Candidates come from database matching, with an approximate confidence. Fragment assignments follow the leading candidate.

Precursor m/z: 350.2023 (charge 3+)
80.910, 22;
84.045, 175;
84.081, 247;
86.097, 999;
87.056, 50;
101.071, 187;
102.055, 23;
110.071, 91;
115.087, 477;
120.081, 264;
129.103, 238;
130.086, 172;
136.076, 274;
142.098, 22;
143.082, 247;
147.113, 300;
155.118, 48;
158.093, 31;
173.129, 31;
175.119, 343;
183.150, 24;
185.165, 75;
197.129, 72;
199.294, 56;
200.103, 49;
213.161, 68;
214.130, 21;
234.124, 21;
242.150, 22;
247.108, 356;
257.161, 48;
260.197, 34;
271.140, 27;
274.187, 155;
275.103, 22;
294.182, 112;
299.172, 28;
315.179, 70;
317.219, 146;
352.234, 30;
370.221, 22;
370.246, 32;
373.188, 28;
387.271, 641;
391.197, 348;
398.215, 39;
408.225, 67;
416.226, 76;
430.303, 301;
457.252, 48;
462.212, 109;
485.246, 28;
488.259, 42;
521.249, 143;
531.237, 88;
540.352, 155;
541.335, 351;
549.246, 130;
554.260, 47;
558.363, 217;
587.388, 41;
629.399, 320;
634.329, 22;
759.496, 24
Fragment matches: 175.119 = y1; 274.187 = y2; 387.271 = y3; 587.388 = y5; 214.130 = b2; 315.179 = b3; 158.093 = b3 2+; 462.212 = b4; 549.246 = b5; 257.161 = y2-NH3; 370.246 = y3-NH3; 398.215 = b4-CH4SO; 485.246 = b5-CH4SO; 531.237 = b5-H2O; 521.249 = a5; 86.097 = immonium L/I
Proposed sequence: GRTM(+15.99)SILVR (confidence 99%)
Calculated monoisotopic mass: 1047.5859 Da
Precursor error: -0.8 ppm
Bonds covered: 7 of 8
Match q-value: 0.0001
Protein match: T-complex protein 1 subunit delta (G4VHD9)
Protein positions: 380-388
Organism: Schistosoma mansoni
Neutral mass: 1047.585 Da
Residues whose order the peaks leave open: G1-R2
Likely also present: AAQLGLK [z=2] - 143.082 = b2; 147.113 = y1; 260.197 = y2; 271.140 = b3; 317.219 = y3; 430.303 = y4; 558.363 = y5; 629.399 = y6

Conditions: The sample is from Schistosoma mansoni. Proteolysis was carried out with trypsin.